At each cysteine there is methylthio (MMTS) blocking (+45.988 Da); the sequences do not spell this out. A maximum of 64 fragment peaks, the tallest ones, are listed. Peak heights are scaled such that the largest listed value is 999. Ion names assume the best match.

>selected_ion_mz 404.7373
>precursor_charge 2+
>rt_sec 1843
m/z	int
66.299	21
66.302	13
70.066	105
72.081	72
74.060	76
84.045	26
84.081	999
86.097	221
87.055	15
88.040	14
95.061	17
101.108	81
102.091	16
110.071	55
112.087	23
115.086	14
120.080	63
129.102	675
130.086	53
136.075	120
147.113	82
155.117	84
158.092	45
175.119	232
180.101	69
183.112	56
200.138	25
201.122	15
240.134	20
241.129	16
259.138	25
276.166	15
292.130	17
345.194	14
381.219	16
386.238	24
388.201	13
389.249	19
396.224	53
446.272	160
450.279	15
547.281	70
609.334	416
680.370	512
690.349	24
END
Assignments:
y1+ +R: 175.119
y2+ +T: 276.166
y3+ +L: 389.249
y4+ +G: 446.272
y5+ +Y: 609.334
y6+ +A: 680.370
b2+ +KA: 200.138
y1-NH3+: 158.092
y2-NH3+: 259.138
b2-NH3+: 183.112
b3-H2O+: 345.194
a1+: 101.108
precursor-NH3++: 396.224
internal AYG: 292.130
imm T: 74.060
imm K-NH3: 84.081
imm L/I: 86.097
imm R-NH3: 112.087
imm Y: 136.075
Top candidate: KAYGLTR
Estimated probability: 99%
Mods: none; Precursor mass error: -0.3 ppm; Bonds covered: 6 of 6; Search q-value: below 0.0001; Protein's organism: Saccharomyces cerevisiae; Neutral mass: 807.460 Da

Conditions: organism=Saccharomyces cerevisiae. The sample: material: whole cell lysate, affinity pulldown eluate; medium: YPD; time: mid-exponential phase. The enzyme used for digestion was trypsin. Spectra were acquired on Q Exactive.